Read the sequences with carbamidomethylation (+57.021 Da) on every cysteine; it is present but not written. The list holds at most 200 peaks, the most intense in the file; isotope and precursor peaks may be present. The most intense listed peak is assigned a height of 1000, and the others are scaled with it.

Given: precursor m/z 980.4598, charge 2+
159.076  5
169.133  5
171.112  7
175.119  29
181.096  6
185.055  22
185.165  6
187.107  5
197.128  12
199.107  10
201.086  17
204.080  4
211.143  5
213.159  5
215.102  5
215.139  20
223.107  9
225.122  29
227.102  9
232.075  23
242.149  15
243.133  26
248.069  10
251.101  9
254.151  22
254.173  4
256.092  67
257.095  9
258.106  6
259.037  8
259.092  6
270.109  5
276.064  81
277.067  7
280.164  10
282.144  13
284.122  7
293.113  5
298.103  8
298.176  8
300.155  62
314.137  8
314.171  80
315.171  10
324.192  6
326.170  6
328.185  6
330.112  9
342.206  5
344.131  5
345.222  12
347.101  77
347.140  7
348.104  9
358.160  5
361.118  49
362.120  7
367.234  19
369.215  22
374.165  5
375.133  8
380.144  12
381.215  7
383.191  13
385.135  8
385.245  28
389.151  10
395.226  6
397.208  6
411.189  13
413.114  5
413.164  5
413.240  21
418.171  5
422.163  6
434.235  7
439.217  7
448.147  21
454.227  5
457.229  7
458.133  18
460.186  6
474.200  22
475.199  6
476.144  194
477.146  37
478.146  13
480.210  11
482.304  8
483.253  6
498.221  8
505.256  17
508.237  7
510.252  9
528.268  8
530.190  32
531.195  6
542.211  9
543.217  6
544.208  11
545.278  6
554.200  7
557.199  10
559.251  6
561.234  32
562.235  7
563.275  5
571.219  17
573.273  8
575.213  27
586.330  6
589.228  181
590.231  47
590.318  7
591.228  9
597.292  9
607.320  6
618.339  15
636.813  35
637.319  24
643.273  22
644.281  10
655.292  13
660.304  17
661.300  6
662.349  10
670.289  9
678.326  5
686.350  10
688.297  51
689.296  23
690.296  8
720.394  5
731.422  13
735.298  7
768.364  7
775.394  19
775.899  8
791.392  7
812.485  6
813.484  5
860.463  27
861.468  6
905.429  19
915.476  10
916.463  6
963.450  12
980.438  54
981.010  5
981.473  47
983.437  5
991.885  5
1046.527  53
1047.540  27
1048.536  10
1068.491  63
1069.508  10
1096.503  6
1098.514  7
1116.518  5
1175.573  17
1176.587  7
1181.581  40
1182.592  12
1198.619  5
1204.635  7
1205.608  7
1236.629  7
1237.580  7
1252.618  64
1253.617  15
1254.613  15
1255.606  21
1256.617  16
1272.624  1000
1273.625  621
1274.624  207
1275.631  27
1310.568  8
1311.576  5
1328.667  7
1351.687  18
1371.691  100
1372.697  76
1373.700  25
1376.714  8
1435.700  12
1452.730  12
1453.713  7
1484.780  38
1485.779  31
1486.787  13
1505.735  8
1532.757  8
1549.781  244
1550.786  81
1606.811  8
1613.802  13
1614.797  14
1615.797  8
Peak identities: [(169.133, "int(VP-CO)"), (171.112, "int(GI)"), (175.119, "y1"), (185.165, "int(LV-CO)"), (197.128, "int(VP)"), (199.107, "int(PE-CO)"), (201.086, "int(AE)"), (204.080, "int(CA-CO)"), (213.159, "int(LV)"), (215.139, "int(EL-CO)"), (225.122, "int(EL-H2O)"), (227.102, "int(PE)"), (232.075, "int(CA)"), (243.133, "int(EL)"), (248.069, "a2"), (259.092, "int(EE)"), (276.064, "b2"), (277.067, "b2 13C"), (284.122, "int(PEG)"), (314.171, "int(AEL)"), (315.171, "int(AEL) 13C"), (326.170, "int(VPE)"), (345.222, "y3"), (347.101, "b3"), (348.104, "b3 13C"), (361.118, "int(CAE)"), (362.120, "int(CAE) 13C"), (383.191, "int(VPEG)"), (413.164, "int(PEGE)"), (413.240, "int(AELV)"), (448.147, "a4"), (458.133, "b4-H2O"), (474.200, "int(CAEL)"), (475.199, "int(CAEL) 13C"), (476.144, "b4"), (477.146, "b4 13C"), (478.146, "b4 13C2"), (505.256, "y4"), (542.211, "int(PEGEE)"), (543.217, "int(PEGEE) 13C"), (561.234, "a5"), (562.235, "a5 13C"), (571.219, "b5-H2O"), (589.228, "b5"), (590.231, "b5 13C"), (618.339, "y5"), (636.813, "y11++"), (637.319, "y11++ 13C"), (655.292, "int(PEGEEI)"), (660.304, "a6"), (670.289, "b6-H2O"), (686.350, "y12++"), (688.297, "b6"), (689.296, "b6 13C"), (690.296, "b6 13C2"), (731.422, "y6"), (860.463, "y7"), (861.468, "y7 13C"), (1046.527, "y9"), (1047.540, "y9 13C"), (1048.536, "y9 13C2"), (1175.573, "y10"), (1255.606, "y11-NH3"), (1256.617, "y11-NH3 13C"), (1272.624, "y11"), (1273.625, "y11 13C"), (1274.624, "y11 13C2"), (1275.631, "y11 13C3"), (1371.691, "y12"), (1372.697, "y12 13C"), (1373.700, "y12 13C2"), (1484.780, "y13"), (1485.779, "y13 13C"), (1486.787, "y13 13C2")]
Best match: DCAELVPEGEEILCGIR (prob. 99%)
PTMs: only the fixed ones
Theoretical neutral mass: 1958.9078 Da
Mass error: -1.4 ppm
Intensity explained: 68%
Bonds covered: 13 of 16
Source protein: Uncharacterized protein (aq_374, O66697)
Protein positions: 302-318
Residues the ladder does not order: D1-C2, G9-E10, G15-I16

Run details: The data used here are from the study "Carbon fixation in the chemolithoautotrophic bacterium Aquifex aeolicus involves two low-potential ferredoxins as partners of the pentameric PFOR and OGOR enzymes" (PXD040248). Organism of origin: Aquifex aeolicus. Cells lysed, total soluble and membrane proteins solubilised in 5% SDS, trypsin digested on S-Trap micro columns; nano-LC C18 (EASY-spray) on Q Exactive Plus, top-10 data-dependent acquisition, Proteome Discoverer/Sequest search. Experimental condition: strain: VF5; material: cells; medium: SME mineral medium with thiosulfate under H2/CO2; time: late exponential phase; extract: total protein extract (5% SDS), S-Trap digestion. The digestion used trypsin. Ions fragmented via HCD.